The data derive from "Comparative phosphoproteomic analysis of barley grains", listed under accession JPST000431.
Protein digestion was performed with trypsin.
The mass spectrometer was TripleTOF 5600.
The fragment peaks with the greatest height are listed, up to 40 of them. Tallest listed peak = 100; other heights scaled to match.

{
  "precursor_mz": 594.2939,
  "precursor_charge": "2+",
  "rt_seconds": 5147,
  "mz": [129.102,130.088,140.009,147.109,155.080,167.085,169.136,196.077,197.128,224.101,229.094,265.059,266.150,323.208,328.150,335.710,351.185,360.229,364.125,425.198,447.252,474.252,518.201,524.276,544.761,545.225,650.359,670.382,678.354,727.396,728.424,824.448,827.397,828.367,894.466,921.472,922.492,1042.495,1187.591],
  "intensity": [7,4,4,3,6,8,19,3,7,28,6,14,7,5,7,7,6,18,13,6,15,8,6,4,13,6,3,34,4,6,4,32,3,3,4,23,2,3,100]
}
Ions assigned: y3 at 360.229 | y6 at 670.382 | y7 at 727.396 | y8 at 824.448 | y10++ at 544.761 | b2 at 197.128 | b3 at 364.125 | b5 at 518.201 | b8 at 828.367 | y1-H2O at 129.102 | y1-NH3 at 130.088 | y9-H3PO4++ at 447.252 | b3-H3PO4 at 266.150 | a2 at 169.136
Peptide call: VPS[Phospho]PGPVNNVK, very high
Chemical formula: C49H83N14O18P; Share of listed intensity explained: 41%; Cleavages seen: 6 of 10; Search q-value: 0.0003; Residues whose order the peaks leave open: P6-N8, N9-K11